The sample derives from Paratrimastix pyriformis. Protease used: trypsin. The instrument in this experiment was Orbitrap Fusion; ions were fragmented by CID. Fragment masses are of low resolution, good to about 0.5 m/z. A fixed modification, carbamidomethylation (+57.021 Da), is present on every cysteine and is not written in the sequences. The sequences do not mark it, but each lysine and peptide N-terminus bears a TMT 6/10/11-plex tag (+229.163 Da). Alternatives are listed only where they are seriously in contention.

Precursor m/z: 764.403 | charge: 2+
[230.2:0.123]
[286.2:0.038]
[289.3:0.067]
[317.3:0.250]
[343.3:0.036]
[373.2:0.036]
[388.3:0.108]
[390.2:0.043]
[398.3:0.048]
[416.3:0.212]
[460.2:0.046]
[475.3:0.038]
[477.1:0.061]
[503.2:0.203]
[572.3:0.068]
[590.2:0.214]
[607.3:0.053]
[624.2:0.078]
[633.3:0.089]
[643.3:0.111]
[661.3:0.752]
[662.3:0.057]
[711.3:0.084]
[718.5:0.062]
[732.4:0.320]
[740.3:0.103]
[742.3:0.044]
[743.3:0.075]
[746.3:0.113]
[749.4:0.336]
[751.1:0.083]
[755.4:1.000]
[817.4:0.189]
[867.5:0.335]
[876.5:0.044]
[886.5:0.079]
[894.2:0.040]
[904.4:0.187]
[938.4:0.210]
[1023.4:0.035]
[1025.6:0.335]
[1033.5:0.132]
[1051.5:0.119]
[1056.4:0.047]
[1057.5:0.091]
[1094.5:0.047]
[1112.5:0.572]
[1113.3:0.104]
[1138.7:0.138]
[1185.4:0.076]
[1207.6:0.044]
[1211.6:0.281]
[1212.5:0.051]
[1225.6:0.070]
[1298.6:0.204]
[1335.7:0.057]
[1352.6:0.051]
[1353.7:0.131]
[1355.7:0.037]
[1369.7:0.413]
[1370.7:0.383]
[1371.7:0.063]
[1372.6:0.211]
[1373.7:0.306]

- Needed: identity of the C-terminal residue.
  It is arginine (R).

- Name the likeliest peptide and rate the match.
    SVSSAVGSFSSQR: 99%

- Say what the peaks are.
  y3 390.2, y4 477.1, y5 624.2, y6 711.3, y8 867.5, y9 938.4, y10 1025.6, y11 1112.5, y12 1211.6, b1 317.3, b2 416.3, b3 503.2, b4 590.2, b5 661.3, b7 817.4, b8 904.4, b9 1051.5, b10 1138.7, b11 1225.6, b12 1353.7, y2-NH3 286.2, y3-NH3 373.2, y4-NH3 460.2, y5-NH3 607.3, y11-H2O 1094.5, b2-H2O 398.3, b4-H2O 572.3, b5-H2O 643.3, b8-H2O 886.5, b9-H2O 1033.5, b11-H2O 1207.6, b12-H2O 1335.7, a1 289.3, a2 388.3, a3 475.3, a5 633.3, a8 876.5, p-H2O^2 755.4, b5 isotope 662.3, y12 isotope 1212.5

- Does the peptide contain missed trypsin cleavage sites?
  It has none.

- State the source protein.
  Secretory carrier membrane protein (PAPYR_207, A0ABQ8UYY1), residues 17 to 29.

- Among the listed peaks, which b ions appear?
  b1, b2, b3, b4, b5, b7, b8, b9, b10, b11 and b12.

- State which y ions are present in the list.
  y3, y4, y5, y6, y8, y9, y10, y11 and y12.